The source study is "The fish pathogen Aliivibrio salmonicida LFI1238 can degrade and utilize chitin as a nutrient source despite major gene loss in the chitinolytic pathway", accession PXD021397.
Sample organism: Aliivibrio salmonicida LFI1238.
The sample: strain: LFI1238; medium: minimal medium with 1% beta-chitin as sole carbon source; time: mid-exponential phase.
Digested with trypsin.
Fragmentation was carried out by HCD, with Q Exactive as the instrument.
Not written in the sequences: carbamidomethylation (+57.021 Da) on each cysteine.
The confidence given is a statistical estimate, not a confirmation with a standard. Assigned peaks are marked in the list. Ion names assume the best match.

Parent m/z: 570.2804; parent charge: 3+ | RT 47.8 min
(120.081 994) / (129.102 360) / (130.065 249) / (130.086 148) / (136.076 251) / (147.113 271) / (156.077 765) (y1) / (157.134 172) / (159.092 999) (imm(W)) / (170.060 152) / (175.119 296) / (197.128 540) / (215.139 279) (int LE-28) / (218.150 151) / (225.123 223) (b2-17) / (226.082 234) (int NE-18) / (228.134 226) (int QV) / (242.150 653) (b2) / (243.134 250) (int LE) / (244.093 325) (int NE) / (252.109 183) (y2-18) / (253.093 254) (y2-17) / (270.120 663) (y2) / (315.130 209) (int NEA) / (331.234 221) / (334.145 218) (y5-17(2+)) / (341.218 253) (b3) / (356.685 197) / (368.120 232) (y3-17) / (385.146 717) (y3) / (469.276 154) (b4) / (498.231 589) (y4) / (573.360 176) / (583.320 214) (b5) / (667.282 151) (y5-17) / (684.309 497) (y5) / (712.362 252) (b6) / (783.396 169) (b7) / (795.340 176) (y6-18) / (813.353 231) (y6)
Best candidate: IQVQNEALEWLDNH (confident)
Mods: none
Intensity explained: 69%
Bond coverage: 12 of 13
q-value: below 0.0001
Protein: Multiprotein complex assembly protein (VSAL_I2048, B6EHS0)
Location: 216-229
Order not shown by the fragments: I1-Q2